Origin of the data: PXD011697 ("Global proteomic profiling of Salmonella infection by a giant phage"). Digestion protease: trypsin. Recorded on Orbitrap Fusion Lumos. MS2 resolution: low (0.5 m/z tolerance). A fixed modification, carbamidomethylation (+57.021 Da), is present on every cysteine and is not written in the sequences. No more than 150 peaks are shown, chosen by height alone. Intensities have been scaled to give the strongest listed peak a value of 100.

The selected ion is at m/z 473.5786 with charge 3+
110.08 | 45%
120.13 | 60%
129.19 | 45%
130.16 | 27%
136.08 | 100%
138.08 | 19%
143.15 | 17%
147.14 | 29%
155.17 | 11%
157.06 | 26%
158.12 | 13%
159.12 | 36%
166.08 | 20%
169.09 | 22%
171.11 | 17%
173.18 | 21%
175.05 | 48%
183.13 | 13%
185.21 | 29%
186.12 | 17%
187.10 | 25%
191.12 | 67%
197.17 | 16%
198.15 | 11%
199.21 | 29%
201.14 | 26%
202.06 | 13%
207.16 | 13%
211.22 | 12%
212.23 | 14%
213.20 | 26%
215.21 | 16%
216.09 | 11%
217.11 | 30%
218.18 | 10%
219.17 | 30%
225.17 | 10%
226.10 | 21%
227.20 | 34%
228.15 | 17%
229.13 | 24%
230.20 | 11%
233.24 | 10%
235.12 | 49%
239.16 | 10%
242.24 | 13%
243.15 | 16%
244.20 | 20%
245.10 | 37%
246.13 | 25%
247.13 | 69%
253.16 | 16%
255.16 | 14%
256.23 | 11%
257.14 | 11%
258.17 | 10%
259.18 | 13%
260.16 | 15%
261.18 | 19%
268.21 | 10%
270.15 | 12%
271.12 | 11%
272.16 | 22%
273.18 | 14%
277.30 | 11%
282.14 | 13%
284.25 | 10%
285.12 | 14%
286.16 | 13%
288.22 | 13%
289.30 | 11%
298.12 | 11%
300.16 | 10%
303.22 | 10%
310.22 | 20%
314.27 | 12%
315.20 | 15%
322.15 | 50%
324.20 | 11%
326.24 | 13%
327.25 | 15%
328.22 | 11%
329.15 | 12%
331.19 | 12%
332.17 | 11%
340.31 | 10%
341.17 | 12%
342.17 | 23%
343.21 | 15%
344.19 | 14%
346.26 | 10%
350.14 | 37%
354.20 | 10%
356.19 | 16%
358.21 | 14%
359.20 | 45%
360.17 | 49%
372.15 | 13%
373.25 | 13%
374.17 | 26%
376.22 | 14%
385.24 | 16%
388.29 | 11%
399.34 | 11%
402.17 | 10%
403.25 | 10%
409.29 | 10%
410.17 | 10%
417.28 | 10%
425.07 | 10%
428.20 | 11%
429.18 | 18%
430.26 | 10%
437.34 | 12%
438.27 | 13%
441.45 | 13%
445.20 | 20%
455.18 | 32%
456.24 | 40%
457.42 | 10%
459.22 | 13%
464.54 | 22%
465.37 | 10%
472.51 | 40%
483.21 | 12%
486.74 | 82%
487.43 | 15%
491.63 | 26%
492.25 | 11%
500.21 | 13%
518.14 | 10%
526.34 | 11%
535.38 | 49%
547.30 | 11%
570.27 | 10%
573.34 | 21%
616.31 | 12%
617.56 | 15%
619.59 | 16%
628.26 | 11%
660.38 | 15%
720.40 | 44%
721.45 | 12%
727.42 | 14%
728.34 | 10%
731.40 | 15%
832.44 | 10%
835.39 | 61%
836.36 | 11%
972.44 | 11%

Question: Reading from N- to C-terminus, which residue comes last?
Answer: R (arginine).

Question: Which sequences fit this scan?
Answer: YWPHDFTLLAR
Match confidence: near certain, 99%

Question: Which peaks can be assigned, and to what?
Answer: 136.08 imm(Y), 486.74 y8++, 835.39 y7+, 120.13 imm(F), 322.15 a2+, 535.38 y9++, 175.05 y1+, 359.20 y3+, 110.08 imm(H), 720.40 y6+, 350.14 b2+ or b5++, 159.12 imm(W), 246.13 y2+, 573.34 y5+, 429.18 b3-H2O+, 721.45 y6+ isotope, 628.26 y10++, 836.36 y7+ isotope, 972.44 y8+

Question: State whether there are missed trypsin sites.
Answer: Zero.

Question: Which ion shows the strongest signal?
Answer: The peak at m/z 136.08 is the ion imm(Y), which here means the immonium ion of tyrosine.

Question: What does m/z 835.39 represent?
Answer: m/z 835.39 represents y7+, namely the last 7 residues (DFTLLAR), charge 1+.

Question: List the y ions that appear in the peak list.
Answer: y1, y2, y3, y5, y6, y7, y8, y9 and y10.